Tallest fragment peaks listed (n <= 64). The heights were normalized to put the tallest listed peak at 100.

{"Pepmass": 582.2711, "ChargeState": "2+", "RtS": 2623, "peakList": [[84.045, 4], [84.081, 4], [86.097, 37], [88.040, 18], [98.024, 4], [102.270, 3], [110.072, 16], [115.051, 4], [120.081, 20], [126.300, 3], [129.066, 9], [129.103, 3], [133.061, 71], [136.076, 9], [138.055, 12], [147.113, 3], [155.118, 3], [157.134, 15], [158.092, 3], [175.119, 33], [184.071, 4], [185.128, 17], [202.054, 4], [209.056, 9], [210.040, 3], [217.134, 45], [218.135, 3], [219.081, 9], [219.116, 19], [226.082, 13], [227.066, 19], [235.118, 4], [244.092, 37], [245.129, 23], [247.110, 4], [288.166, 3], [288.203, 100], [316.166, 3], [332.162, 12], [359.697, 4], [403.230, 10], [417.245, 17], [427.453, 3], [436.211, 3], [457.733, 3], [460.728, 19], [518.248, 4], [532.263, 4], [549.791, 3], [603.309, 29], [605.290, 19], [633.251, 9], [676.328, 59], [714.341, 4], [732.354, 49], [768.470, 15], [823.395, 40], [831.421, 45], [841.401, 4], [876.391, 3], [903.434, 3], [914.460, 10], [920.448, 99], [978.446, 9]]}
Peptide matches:
1. DQPFASDDIR, probability 99%
Mods: none
Elemental formula: C49H74N14O19
Calculated monoisotopic mass: 1162.5255 Da
Mass error: +1.9 ppm
Backbone bonds with an ion: 7 of 9
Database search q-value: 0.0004
Protein: Spectrin alpha chain (alpha-Spec, P13395)
Location: 856-865
Species: Drosophila melanogaster
Residues whose order the peaks leave open: D1-Q2, S6-D7
Explained peaks: 175.119 (y1+), 288.203 (y2+), 403.230 (y3+), 605.290 (y5+), 676.328 (y6+), 823.395 (y7+), 920.448 (y8+), 460.728 (y8++), 244.092 (b2+), 158.092 (y1-NH3+), 226.082 (b2-H2O+), 227.066 (b2-NH3+), 88.040 (a1+), 217.134 (int PF-CO), 245.129 (int PF), 316.166 (int PFA), 633.251 (int PFASDD), 84.045 (immonium Q-NH3), 86.097 (immonium L/I), 120.081 (immonium F)
Probably co-isolated: LAM(+15.99)VEADLER (2+), giving 185.128 (b2+), 332.162 (b3+), 417.245 (y3+), 603.309 (y5+), 732.354 (y6+), 831.421 (y7+)

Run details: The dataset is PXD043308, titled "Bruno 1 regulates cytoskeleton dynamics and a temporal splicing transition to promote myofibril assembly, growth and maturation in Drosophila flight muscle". organism=Drosophila melanogaster. Sample conditions: material: flight muscle. The peptides result from digestion with trypsin. Acquired on Q Exactive HF with HCD.